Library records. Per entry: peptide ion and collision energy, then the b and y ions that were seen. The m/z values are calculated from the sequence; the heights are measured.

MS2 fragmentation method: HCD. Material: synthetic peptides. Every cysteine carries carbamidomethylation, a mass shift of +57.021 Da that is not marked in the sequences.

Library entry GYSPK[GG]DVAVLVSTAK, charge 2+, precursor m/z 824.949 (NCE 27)
218.150	10	y(2)
221.092	30	b(2)
308.124	30	b(3)
319.198	10	y(3)
406.230	50	y(4)
505.298	20	y(5)
618.382	50	y(6)
622.864	30	y(11)(2+)
647.315	10	b(5)
671.390	999	y(12)(2+)
714.906	380	y(13)(2+)
717.451	20	y(7)
788.488	50	y(8)
796.438	10	y(14)(2+)
861.410	10	b(7)
887.556	30	y(9)
1002.583	90	y(10)
1031.516	20	b(9)
1144.600	10	b(10)
1243.668	10	b(11)
1244.721	20	y(11)
1341.774	60	y(12)

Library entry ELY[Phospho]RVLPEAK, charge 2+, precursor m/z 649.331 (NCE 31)
147.113	330	y(1)
218.150	829	y(2)
243.134	30	b(2)
347.193	50	y(3)
371.170	10	b(5)(2+)
427.712	30	b(6)(2+)
444.245	999	y(4)
476.239	20	b(7)(2+)
528.268	20	y(8)(2+)
540.760	30	b(8)(2+)
557.329	90	y(5)
576.278	10	b(9)(2+)
584.810	80	y(9)(2+)
642.265	50	b(4)
656.398	30	y(6)
741.333	70	b(5)
854.417	410	b(6)
951.470	20	b(7)
1055.529	70	y(8)
1080.513	220	b(8)
1151.550	140	b(9)

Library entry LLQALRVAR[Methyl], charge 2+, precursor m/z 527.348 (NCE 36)
189.135	999	y(1)
227.175	350	b(2)
258.174	30	y(4)(2+)
260.172	150	y(2)
314.716	50	y(5)(2+)
350.235	140	y(6)(2+)
355.234	280	b(3)
359.240	240	y(3)
414.264	310	y(7)(2+)
426.271	140	b(4)
470.806	360	y(8)(2+)
515.341	20	y(4)
628.425	30	y(5)
695.456	170	b(6)
699.462	110	y(6)
794.525	110	b(7)
827.521	140	y(7)
865.562	360	b(8)

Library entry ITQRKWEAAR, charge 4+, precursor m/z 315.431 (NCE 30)
175.119	509	y(1)
246.156	290	y(2)
306.175	20	y(7)(3+)
316.661	20	y(5)(2+)
317.193	949	y(3)
348.861	90	y(8)(3+)
382.544	599	y(9)(3+)
446.236	999	y(4)
458.759	450	y(7)(2+)
522.789	639	y(8)(2+)
632.315	270	y(5)
760.410	80	y(6)

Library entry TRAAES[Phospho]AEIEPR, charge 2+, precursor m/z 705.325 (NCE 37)
175.119	150	y(1)
258.156	70	b(2)
272.172	999	y(2)
329.193	20	b(3)
400.230	30	b(4)
401.214	30	y(3)
514.298	120	y(4)
529.273	80	b(5)
541.232	10	y(9)(2+)
643.341	60	y(5)
714.378	80	y(6)
896.351	20	b(8)
1138.478	20	b(10)

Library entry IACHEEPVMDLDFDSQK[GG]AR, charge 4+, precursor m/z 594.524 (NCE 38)
175.119	380	y(1)
185.128	150	b(2)
246.156	320	y(2)
352.196	60	y(5)(2+)
370.655	70	b(6)(2+)
419.182	330	b(7)(2+)
482.218	120	b(4)
488.294	509	y(3)
611.261	350	b(5)
616.353	350	y(4)
703.385	999	y(5)
740.303	789	b(6)
818.411	729	y(6)
936.424	270	b(8)
965.480	599	y(7)
1080.507	579	y(8)
1182.492	110	b(10)
1193.591	100	y(9)
1308.618	110	y(10)

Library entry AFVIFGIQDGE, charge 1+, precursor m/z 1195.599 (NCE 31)
205.082	60	y(2)
219.113	380	b(2)
318.181	999	b(3)
431.265	290	b(4)
448.167	190	y(4)
561.251	150	y(5)
578.334	30	b(5)
618.273	60	y(6)
635.355	340	b(6)
748.439	50	b(7)
765.341	120	y(7)
878.425	30	y(8)

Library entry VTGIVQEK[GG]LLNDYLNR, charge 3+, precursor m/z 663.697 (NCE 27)
175.119	90	y(1)
201.123	470	b(2)
258.145	140	b(3)
289.162	150	y(2)
371.229	240	b(4)
397.693	40	y(6)(2+)
402.246	190	y(3)
454.235	20	y(7)(2+)
470.297	100	b(5)
485.272	80	b(8)(2+)
541.814	20	b(9)(2+)
565.309	350	y(4)
598.356	90	b(6)
631.846	130	y(9)(2+)
680.336	370	y(5)
696.367	170	y(10)(2+)
727.398	40	b(7)
760.397	270	y(11)(2+)
794.379	999	y(6)
809.931	709	y(12)(2+)
866.473	100	y(13)(2+)
894.984	889	y(14)(2+)
907.463	480	y(7)
945.508	460	y(15)(2+)
969.536	50	b(8)
1020.547	280	y(8)
1082.620	80	b(9)
1262.685	110	y(9)
1391.728	120	y(10)
1519.786	30	y(11)

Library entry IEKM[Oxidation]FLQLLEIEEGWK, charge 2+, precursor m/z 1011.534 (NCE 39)
147.113	689	y(1)
243.134	739	b(2)
333.192	509	y(2)
371.229	170	b(3)
390.214	999	y(3)
518.264	170	b(4)
519.256	639	y(4)
648.299	649	y(5)
761.383	609	y(6)
890.425	340	y(7)
1003.509	360	y(8)
1116.594	320	y(9)
1244.652	220	y(10)
1357.736	130	y(11)

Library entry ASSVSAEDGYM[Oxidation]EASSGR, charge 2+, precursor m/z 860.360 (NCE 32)
159.076	244	b(2)
175.119	244	y(1)
232.140	155	y(2)
246.108	166	b(3)
319.172	244	y(3)
345.177	100	b(4)
406.204	422	y(4)
432.209	100	b(5)
477.242	389	y(5)
544.719	89	y(10)(2+)
606.284	311	y(6)
644.759	55	y(12)(2+)
753.320	300	y(7)
916.383	122	y(8)
973.404	766	y(9)
1088.431	611	y(10)
1217.474	633	y(11)
1288.511	511	y(12)
1375.543	999	y(13)

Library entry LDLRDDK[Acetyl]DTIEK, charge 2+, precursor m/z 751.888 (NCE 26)
147.113	80	y(1)
276.155	90	y(2)
389.239	10	y(3)
490.287	80	y(4)
557.772	50	b(9)(2+)
605.314	30	y(5)
637.833	999	y(10)(2+)
728.357	50	b(6)
775.420	40	y(6)
1005.474	20	y(8)
1013.490	90	b(8)
1114.537	70	b(9)
1227.622	80	b(10)
1356.664	80	b(11)

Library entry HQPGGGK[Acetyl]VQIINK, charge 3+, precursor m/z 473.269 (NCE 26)
131.081	40	y(2)(2+)
147.113	130	y(1)
261.156	440	y(2)
266.125	509	b(2)
308.195	50	y(5)(2+)
352.677	639	b(7)(2+)
357.729	110	y(6)(2+)
374.240	360	y(3)
402.212	180	b(8)(2+)
420.199	30	b(4)
442.782	60	y(7)(2+)
466.241	160	b(9)(2+)
477.220	50	b(5)
487.324	440	y(4)
522.783	70	b(10)(2+)
534.242	120	b(6)
576.840	90	y(11)(2+)
615.382	879	y(5)
704.347	999	b(7)
714.451	769	y(6)
803.416	230	b(8)
884.556	10	y(7)
931.474	140	b(9)
1044.558	50	b(10)

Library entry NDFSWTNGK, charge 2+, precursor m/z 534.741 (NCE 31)
147.113	130	y(1)
204.134	130	y(2)
230.077	639	b(2)
318.177	250	y(3)
377.146	280	b(3)
419.225	509	y(4)
464.178	20	b(4)
605.304	440	y(5)
692.336	999	y(6)
839.405	699	y(7)
954.432	130	y(8)